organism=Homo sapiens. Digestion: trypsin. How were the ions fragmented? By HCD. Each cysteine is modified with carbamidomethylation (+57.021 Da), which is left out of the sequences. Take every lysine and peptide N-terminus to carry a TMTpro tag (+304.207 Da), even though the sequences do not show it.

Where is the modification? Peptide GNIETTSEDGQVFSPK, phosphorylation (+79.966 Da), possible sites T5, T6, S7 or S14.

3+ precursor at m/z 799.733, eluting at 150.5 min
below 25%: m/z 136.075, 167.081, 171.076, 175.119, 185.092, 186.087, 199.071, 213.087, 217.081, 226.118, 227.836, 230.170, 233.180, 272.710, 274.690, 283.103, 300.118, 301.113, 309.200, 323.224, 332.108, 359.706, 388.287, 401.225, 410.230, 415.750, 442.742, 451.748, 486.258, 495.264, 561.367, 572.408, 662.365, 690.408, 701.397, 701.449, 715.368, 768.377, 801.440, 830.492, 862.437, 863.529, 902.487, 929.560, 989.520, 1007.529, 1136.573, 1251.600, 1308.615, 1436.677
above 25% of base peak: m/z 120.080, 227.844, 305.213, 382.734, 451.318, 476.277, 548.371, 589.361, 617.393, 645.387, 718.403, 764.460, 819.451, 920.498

The signal assigned to b(8) at 1136.573, b(9) at 1251.600 and b(11) at 1436.677 is compatible with S14 and not with S7. Take b(6) at 920.498, b(8) at 1136.573 and b(11) at 1436.677: this evidence fits S14 and not T6. Placement on S14 fits b(5) at 819.451, b(6) at 920.498 and b(11) at 1436.677; placement on T5 does not. The position is S14, as in GNIETTSEDGQVFS[Phospho]PK.

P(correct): 99%
Matched peaks:
- y(1), 451.318
- y(2), 548.371
- y(2)^2, 274.690
- y(3), 715.368
- y(4), 862.437
- b(2), 476.277
- b(3), 589.361
- b(4), 718.403
- b(5), 819.451
- b(6), 920.498
- b(7), 1007.529
- b(8), 1136.573
- b(9), 1251.600
- b(10), 1308.615
- b(11), 1436.677
- y(3)-98, 617.393
- y(3)-98^2, 309.200
- y(4)-98, 764.460
- y(4)-98^2, 382.734
- y(5)-98, 863.529
- b(5)-18, 801.440
- b(6)-18, 902.487
- b(7)-18, 989.520
- a(3), 561.367
- a(4), 690.408
- GQ internal, 186.087
- SE-18 internal, 199.071
- SE internal, 217.081
- DGQ internal, 301.113
- SED internal, 332.108
- Imm-F, 120.080
- intact tag, 305.213